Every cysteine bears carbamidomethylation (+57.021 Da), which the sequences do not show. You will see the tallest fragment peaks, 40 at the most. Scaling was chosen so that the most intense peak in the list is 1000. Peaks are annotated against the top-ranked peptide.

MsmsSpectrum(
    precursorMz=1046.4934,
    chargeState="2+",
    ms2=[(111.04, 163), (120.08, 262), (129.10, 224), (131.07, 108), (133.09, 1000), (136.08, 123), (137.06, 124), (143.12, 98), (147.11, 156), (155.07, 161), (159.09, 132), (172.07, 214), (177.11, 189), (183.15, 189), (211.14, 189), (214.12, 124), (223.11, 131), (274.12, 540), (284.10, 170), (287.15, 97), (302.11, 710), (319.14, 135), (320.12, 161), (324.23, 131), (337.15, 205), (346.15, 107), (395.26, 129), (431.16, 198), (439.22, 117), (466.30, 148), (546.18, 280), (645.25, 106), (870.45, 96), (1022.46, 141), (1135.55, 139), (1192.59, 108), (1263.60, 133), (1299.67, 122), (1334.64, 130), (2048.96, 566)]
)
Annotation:
120.08: imm. F
159.09: imm. W
223.11: y2
274.12: a2
284.10: b2-H2O
302.11: b2
319.14: y3-H2O
320.12: y3-NH3
324.23: int(PII)
337.15: y3
346.15: int(CGK)
395.26: int(PIIA)
431.16: b3
466.30: int(PIIAA)
546.18: b4
645.25: b5
Likeliest peptide: DWEDVSNCGKPIIAAVNGF
Match confidence: 90%
Close rivals: nothing close
Calculated monoisotopic mass: 2090.9731 Da
Intensity explained: 43%
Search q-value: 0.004
Precursor neutral mass: 2090.972 Da
Termini: one end was not made by the enzyme
Residues whose order the peaks leave open: D1-W2, S6-V16, G18-F19

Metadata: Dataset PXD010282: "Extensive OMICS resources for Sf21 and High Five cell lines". Species listed for the study: Spodoptera frugiperda and Trichoplusia ni. Sample details: strain: Sf21; material: cells; extract: tryptic peptides, high pH reversed-phase prefractionated; method: MaxQuant Andromeda peak list, HCD FTMS. The digestion used trypsin. Fragment m/z values are singly charged equivalents where a charge could be assigned, and as recorded otherwise.